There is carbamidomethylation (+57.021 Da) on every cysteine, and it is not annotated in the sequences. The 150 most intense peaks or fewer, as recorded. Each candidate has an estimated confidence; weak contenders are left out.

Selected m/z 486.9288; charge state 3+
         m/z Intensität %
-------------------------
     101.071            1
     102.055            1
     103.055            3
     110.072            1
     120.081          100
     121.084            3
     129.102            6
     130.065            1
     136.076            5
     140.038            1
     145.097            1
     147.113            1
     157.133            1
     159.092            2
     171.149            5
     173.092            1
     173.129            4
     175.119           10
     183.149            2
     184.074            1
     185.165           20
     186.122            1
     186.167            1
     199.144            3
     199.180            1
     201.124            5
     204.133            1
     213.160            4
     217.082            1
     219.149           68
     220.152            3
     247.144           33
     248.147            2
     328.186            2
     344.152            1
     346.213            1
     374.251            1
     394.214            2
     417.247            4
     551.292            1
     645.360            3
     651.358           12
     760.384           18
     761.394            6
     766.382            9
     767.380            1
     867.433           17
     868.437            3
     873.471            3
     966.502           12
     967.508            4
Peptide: FVFVVTDGGYAKR, probability 0.99
PTMs: none
Error: -1.5 ppm
Backbone bonds with an ion: 8 of 12
Protein match: DNA gyrase subunit A (gyrA, A0ACD4B600)
Measured neutral mass: 1457.765 Da
Assigned peaks: 120.081 = imm(F), 219.149 = a2, 247.144 = b2, 867.433 = y8, 966.502 = y9, 651.358 = y6, 175.119 = y1, 766.382 = y7, 136.076 = imm(Y), 201.124 = int. VT, 171.149 = int. VV-28, 967.508 = y9+i, 173.129 = int. VT-28, 121.084 = imm(F)+i, 220.152 = a2+i, 868.437 = y8+i, 199.144 = int. VV, 248.147 = b2+i, 394.214 = b3, 374.251 = y3, 346.213 = int. VFV, 767.380 = y7+i, 217.082 = int. TD
Likely also present: VIDIDLER (2+), giving 213.160 = b2, 328.186 = b3, 417.247 = y3, 645.360 = y5, 760.384 = y6, 873.471 = y7

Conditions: Sample species: Microbacterium sp. Experimental condition: strain: HG3. Cleavage enzyme: trypsin. Instrument of acquisition: Q Exactive HF.